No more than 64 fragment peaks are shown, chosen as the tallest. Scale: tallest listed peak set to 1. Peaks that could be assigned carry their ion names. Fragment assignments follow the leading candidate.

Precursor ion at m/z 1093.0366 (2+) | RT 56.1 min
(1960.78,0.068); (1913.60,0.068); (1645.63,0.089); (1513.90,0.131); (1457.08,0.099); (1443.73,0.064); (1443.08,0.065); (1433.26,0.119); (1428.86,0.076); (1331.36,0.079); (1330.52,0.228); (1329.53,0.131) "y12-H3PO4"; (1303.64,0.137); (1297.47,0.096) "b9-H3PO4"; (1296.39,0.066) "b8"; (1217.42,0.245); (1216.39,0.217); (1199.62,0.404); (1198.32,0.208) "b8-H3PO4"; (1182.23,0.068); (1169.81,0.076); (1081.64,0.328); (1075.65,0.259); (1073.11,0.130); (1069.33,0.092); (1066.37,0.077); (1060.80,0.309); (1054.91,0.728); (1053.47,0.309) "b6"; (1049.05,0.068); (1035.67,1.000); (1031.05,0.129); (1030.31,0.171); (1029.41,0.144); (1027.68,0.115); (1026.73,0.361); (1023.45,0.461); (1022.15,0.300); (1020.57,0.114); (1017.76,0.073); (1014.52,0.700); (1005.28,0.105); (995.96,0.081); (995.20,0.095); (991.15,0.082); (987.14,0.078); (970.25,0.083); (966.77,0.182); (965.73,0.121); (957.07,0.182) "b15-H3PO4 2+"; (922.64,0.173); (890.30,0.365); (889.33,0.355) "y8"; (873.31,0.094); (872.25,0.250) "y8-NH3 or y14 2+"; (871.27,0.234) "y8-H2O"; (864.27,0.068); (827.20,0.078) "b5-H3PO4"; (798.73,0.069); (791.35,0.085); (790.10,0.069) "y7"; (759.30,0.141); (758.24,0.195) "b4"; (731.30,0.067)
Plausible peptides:
- [+229.1629]-GRWES[+79.9663]QQDVSQTLVSR 60%
- [+229.1629]-GRWESQQDVSQTLVS[+79.9663]R 25%
- [+229.1629]-GRWESQQDVS[+79.9663]QTLVSR 10%
Protein: Kinesin family member 13B (Kif13b, A0A286YCV9)
Protein's organism: Mus musculus
Neutral mass: 2184.059 Da

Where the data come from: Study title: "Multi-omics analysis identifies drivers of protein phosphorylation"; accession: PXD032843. Organism: Mus musculus. Proteins were subjected to digestion with trypsin. Spectra were acquired by CID fragmentation. Fragment m/z values are accurate only to about 0.5.